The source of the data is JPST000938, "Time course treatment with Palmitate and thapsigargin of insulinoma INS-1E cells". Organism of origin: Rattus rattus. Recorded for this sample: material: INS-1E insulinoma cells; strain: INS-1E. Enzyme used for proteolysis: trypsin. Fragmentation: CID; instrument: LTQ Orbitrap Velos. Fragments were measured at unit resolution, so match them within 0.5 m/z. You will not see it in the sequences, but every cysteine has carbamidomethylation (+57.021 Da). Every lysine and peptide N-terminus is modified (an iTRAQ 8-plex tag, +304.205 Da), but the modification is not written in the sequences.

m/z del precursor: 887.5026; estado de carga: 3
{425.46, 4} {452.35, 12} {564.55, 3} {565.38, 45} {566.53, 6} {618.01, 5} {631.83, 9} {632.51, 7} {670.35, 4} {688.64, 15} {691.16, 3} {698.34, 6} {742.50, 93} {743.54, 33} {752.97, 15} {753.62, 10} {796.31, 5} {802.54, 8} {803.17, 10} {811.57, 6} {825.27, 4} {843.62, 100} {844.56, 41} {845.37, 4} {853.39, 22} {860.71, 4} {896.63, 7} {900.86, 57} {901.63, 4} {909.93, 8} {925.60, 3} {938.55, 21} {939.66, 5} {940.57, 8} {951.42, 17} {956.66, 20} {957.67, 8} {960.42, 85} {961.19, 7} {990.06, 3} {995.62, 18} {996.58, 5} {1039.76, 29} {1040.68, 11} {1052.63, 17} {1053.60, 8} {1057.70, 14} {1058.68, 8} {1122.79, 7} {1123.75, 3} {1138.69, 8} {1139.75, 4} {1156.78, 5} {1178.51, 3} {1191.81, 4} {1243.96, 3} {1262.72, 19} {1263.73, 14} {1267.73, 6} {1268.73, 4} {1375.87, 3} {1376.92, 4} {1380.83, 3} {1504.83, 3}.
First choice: FIPSM[Oxidation]VGPILEVTLTPEVELR
Posterior probability: 99%
Chemical formula: C115[13C]7H202N27[15N]O35S; Theoretical neutral mass: 2659.4813 Da; Error: +1.7 ppm; Backbone bonds with an ion: 14 of 20; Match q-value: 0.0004; Observed mass: 2659.486 Da
Labelled peaks:
* 452.35 = b1
* 565.38 = b2
* 566.53 = b2 iso1
* 631.83 = b9^2+
* 688.64 = b10^2+
* 742.50 = y6
* 743.54 = y6 iso1
* 752.97 = b11^2+
* 802.54 = b12^2+
* 843.62 = y7
* 844.56 = y7 iso1
* 853.39 = b13^2+
* 896.63 = b5
* 900.86 = b14-H2O^2+
* 938.55 = y8-H2O
* 956.66 = y8 or y17^2+
* 960.42 = b15^2+
* 995.62 = b6
* 996.58 = b6 iso1
* 1039.76 = y19-H2O^2+ or y9-H2O
* 1052.63 = b7
* 1053.60 = b7 iso1
* 1057.70 = y9
* 1058.68 = y9 iso1
* 1122.79 = b18^2+
* 1138.69 = y10-H2O
* 1139.75 = y10-H2O iso1
* 1156.78 = y10
* 1243.96 = b20^2+
* 1262.72 = b9
* 1263.73 = b9 iso1
* 1267.73 = y11-H2O
* 1375.87 = b10
* 1380.83 = y12-H2O
* 1504.83 = b11